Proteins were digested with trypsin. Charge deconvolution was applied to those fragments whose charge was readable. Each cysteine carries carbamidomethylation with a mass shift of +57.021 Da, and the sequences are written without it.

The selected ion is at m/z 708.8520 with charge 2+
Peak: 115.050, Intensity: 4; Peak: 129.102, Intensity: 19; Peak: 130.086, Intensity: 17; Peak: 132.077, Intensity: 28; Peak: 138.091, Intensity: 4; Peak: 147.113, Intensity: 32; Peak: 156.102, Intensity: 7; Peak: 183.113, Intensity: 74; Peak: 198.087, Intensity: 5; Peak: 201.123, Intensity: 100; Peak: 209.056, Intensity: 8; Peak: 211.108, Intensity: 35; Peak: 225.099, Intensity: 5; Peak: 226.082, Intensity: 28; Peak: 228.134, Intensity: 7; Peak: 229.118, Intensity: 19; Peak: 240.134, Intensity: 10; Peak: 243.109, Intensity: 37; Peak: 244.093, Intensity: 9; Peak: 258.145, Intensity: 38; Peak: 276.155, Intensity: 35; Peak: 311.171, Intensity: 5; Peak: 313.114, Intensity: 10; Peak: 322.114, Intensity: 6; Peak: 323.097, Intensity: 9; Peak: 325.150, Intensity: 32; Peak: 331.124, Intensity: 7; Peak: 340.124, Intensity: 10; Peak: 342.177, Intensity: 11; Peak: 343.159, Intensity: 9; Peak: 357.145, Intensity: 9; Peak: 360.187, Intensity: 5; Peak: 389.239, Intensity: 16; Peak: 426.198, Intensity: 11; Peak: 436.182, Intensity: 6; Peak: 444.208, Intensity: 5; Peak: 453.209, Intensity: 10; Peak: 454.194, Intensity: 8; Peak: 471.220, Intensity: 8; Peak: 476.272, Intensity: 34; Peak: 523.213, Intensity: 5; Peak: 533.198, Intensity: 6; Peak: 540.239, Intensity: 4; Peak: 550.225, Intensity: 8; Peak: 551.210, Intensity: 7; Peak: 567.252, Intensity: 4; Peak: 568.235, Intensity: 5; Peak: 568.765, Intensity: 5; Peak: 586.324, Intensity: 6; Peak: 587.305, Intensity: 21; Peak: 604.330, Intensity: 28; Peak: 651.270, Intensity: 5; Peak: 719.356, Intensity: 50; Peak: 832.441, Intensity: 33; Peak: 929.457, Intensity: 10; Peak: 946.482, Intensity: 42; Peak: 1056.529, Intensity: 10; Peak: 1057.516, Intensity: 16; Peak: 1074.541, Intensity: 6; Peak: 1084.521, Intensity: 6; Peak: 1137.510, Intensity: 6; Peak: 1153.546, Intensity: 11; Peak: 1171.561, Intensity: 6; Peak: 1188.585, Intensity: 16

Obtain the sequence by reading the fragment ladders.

Neutral precursor mass: 1415.689 Da, from m/z 708.8520 at charge 2+.

y ions read from the C-terminal end; the starting point is water plus a proton (19.018):
y1 147.113: +128.095 = K
y2 276.155: +129.042 = E
y3 389.239: +113.084 = L/I
y4 476.272: +87.033 = S
y5 604.330: +128.058 = Q
y6 719.356: +115.026 = D
y7 832.441: +113.085 = L/I
y8 946.482: +114.041 = N
y9 1074.541: +128.059 = Q
y10 1188.585: +114.044 = N
Step from the final y ion to the whole peptide (MH+): 228.11 = a gap that could be D + L/I, or E + V, or M + P

b-ion ladder, read starting at the N-terminus, from a single proton (1.007):
b2 229.118: +228.111 = a gap that could be D + L/I, or E + V, or M + P
b3 343.159: +114.041 = N
b4 471.220: +128.061 = Q

These singly charged ions give only part of the sequence: (228.111 Da)NQNLDQSLEK. Mass does not tell L from I, so L stands for either.

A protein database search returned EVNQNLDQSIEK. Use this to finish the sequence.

228.111: EV, 228.111 by calculation
The peptide's calculated mass is 1415.689 Da.

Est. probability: 0.99
Labelled peaks:
- y1-H2O+, 129.10
- y1-NH3+, 130.09
- y1+, 147.11
- a2+, 201.12
- b2-H2O+, 211.11
- internal-NL, 228.13
- b2+, 229.12
- internal-NQ, 243.11
- internal-DQ, 244.09
- y2-H2O+, 258.15
- y2+, 276.16
- internal-DQS-H2O, 313.11
- b3-H2O+, 325.15
- internal-DQS, 331.12
- internal-VNQ, 342.18
- b3+, 343.16
- y3+, 389.24
- internal-LDQS, 444.21
- b4-H2O+, 453.21
- b4-NH3+, 454.19
- b4+, 471.22
- y4+, 476.27
- b5-H2O+, 567.25
- b5-NH3+, 568.24
- y5-H2O+, 586.32
- y5-NH3+, 587.31
- y5+, 604.33
- y6+, 719.36
- y7+, 832.44
- y8-NH3+, 929.46
- y8+, 946.48
- y9-H2O+, 1056.53
- y9-NH3+, 1057.52
- y9+, 1074.54
- y10-NH3+, 1171.56
- y10+, 1188.59